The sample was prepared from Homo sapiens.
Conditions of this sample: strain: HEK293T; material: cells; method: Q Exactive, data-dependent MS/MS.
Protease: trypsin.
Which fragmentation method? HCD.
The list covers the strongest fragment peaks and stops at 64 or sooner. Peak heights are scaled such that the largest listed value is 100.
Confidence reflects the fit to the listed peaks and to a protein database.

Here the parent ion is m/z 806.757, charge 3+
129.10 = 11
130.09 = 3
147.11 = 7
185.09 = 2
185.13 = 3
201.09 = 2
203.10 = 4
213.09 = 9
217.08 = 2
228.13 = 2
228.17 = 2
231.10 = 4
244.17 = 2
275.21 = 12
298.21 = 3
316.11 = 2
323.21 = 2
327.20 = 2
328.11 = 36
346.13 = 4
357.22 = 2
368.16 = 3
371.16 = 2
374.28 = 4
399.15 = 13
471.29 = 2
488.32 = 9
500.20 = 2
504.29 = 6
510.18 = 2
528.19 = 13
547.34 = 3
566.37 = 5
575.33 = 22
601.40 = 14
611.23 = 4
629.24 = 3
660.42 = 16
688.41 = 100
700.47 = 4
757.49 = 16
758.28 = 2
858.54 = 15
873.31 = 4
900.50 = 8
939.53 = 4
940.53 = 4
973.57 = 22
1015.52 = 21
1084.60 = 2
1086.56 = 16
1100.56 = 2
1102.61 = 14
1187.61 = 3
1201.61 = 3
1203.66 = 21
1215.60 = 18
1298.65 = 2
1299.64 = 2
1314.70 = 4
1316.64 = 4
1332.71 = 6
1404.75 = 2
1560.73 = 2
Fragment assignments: 147.11: y1 +K; 275.21: y2 +K; 374.28: y3 +V; 488.32: y4 +N; 601.40: y5 +L; 700.47: y6 +V; 757.49: y7 +G; 858.54: y8 +T; 973.57: y9 +D; 1102.61: y10 +E; 1203.66: y11 +T; 1332.71: y12 +E; 357.22: b3 +RVT; 504.29: b4 +F; 575.33: b5 +A; 688.41: b6 +L; 900.50: b8 +PD; 1015.52: b9 +D; 1086.56: b10 +A; 1215.60: b11 +E; 1316.64: b12 +T; 1560.73: b14 +ED; 129.10: y1-H2O; 130.09: y1-NH3; 471.29: y4-NH3; 1084.60: y10-H2O; 1314.70: y12-H2O; 1298.65: b12-H2O; 547.34: a5; 660.42: a6; 1187.61: a11; 185.09: int(PD-CO); 185.13: int(AL); 201.09: int(AE); 203.10: int(ET-CO); 213.09: int(PD); 217.08: int(DT); 228.13: int(LN); 228.17: int(VK); 231.10: int(ET); 316.11: int(DAE); 327.20: int(VLN); 328.11: int(PDD); 346.13: int(TED); 399.15: int(PDDA); 528.19: int(PDDAE); 629.24: int(PDDAET)
Peptide matches:
1. RVTFALPDDAETEDTGVLNVKK (0.99)
PTMs: none
Calculated monoisotopic mass: 2417.2438 Da
Explained intensity: 91%
Order not shown by the fragments: R1-T3, P7-D8